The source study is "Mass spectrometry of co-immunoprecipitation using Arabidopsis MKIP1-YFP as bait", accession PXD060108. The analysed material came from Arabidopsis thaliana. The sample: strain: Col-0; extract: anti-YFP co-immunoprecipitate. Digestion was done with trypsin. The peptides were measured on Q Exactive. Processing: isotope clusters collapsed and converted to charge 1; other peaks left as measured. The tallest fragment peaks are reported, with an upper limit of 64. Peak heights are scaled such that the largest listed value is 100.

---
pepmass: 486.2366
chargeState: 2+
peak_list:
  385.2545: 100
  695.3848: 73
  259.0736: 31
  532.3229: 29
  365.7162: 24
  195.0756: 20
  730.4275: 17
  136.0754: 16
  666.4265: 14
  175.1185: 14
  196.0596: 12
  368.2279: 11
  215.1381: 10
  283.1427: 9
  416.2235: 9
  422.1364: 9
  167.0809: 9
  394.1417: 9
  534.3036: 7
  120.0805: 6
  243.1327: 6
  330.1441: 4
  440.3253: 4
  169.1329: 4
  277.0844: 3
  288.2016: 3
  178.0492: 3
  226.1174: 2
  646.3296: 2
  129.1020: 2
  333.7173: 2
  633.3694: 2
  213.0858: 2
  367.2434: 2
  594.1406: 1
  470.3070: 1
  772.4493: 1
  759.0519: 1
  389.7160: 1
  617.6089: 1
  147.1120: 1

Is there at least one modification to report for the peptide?
The answer is yes: oxidation on M2.

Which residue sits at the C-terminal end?
R, arginine.

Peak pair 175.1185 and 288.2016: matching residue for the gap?
Observed difference: 113.0831. Matching residue: leucine or isoleucine (L/I). Residue mass: 113.0841.

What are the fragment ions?
- 175.1185: y1+ +R
- 288.2016: y2+ +I
- 385.2545: y3+ +P
- 532.3229: y4+ +F
- 695.3848: y5+ +Y
- 277.0844: b2+ +EM[Oxidation]
- 367.2434: y3-H2O+
- 368.2279: y3-NH3+
- 213.0858: b2-CH4SO+
- 259.0736: b2-H2O+
- 422.1364: b3-H2O+
- 120.0805: F immonium
- 136.0754: Y immonium

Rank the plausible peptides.
EM[Oxidation]YFPIR, probability 99%